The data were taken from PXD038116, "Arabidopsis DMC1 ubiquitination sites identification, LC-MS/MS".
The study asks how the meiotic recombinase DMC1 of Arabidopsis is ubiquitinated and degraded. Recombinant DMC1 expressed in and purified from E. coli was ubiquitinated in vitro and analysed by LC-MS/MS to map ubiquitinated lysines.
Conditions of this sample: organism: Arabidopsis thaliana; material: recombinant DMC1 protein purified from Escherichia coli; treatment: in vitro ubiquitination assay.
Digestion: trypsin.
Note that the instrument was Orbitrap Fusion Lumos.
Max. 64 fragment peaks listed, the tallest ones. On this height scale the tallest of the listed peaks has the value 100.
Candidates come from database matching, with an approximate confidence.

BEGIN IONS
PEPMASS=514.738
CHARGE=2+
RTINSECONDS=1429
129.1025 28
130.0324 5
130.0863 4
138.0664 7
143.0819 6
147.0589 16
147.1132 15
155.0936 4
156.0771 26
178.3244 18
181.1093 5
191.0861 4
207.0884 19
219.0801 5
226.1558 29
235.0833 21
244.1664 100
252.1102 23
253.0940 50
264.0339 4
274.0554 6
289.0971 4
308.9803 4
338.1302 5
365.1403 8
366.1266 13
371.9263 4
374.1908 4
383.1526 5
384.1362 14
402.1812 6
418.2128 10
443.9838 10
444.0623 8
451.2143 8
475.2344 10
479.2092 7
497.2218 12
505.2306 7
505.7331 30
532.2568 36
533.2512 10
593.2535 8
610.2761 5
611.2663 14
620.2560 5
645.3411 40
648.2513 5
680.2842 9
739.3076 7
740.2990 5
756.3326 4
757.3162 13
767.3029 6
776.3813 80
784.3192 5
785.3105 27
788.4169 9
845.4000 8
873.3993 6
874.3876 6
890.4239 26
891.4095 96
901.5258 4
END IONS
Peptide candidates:
- HN[Deamidated]MLGGC[Propionamide]PK | 0.99
Modified residues: deamidation on N2 and propionamide on C7
Bond coverage: 8 of 8
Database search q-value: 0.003
Neutral mass: 1027.461 Da
Stretches of unproven order: none
Peak identities: 147.1132 (y1); 244.1664 (y2); 418.2128 (y3); 475.2344 (y4); 532.2568 (y5); 645.3411 (y6); 776.3813 (y7); 891.4095 (y8); 253.0940 (b2); 384.1362 (b3); 497.2218 (b4); 611.2663 (b6); 785.3105 (b7); 129.1025 (y1-H2O); 130.0863 (y1-NH3); 226.1558 (y2-H2O); 874.3876 (y8-NH3); 235.0833 (b2-H2O); 366.1266 (b3-H2O); 479.2092 (b4-H2O); 593.2535 (b6-H2O); 767.3029 (b7-H2O); 757.3162 (a7); 505.7331 (precursor-H2O++); 289.0971 (int(GGC[Propionamide])); 402.1812 (int(LGGC[Propionamide]))